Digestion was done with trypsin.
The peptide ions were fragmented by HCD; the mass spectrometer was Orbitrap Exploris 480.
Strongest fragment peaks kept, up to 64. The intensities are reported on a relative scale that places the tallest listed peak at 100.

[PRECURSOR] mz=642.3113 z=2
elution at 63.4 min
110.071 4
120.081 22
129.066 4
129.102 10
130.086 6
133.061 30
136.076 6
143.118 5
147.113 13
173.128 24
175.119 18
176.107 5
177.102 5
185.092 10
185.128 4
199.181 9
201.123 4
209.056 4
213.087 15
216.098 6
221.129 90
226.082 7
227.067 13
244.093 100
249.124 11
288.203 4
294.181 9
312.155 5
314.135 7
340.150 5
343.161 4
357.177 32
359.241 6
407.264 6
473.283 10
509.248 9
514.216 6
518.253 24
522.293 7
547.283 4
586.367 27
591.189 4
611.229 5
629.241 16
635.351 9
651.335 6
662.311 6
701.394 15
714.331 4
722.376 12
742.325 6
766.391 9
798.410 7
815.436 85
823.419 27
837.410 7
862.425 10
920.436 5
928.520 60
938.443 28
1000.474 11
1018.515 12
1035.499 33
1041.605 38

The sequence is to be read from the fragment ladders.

The precursor at m/z 642.3113, charge 2+, has a neutral mass of 1282.608 Da.

Take water plus a proton (19.018) as the start and read the y series from the C-terminus:
y1 147.113: +128.095 = K
y2 294.181: +147.068 = F
y3 407.264: +113.083 = L/I
y4 522.293: +115.029 = D
y5 651.335: +129.042 = E
y6 722.376: +71.041 = A
y7 823.419: +101.043 = T
y8 938.443: +115.024 = D
y9 1035.499: +97.056 = P
Whole peptide (MH+) minus the last y ion: 248.12 = a gap, perhaps F + T

Sequence with mass gaps: (248.12 Da)PDTAEDLFK. L stands for leucine or isoleucine, which have the same mass.

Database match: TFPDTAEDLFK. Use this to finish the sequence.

248.12 Da is TF, whose residues add up to 248.116.
Total: 1282.608 Da calculated, 1282.608 Da from the precursor.

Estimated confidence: firm, 99%
Peak labels:
120.08,F immonium
129.10,y(1)-H2O
130.09,y(1)-NH3
147.11,y(1)
221.13,a(2)
249.12,b(2)
294.18,y(2)
314.14,internal PDT
407.26,y(3)
509.25,y(9)-H2O(2+)
514.22,internal PDTAE
518.25,y(9)(2+)
522.29,y(4)
629.24,internal PDTAED
651.34,y(5)
722.38,y(6)
823.42,y(7)
920.44,y(8)-H2O
938.44,y(8)
1035.50,y(9)
Another precursor seems to contribute: DQLINDINALR/2 at m/z 642.85, with y(1) 175.12, b(2) 244.09, y(2) 288.20, b(3) 357.18, y(3) 359.24, y(4) 473.28, y(5) 586.37, y(6) 701.39, y(7) 815.44, y(8) 928.52, y(9) 1041.61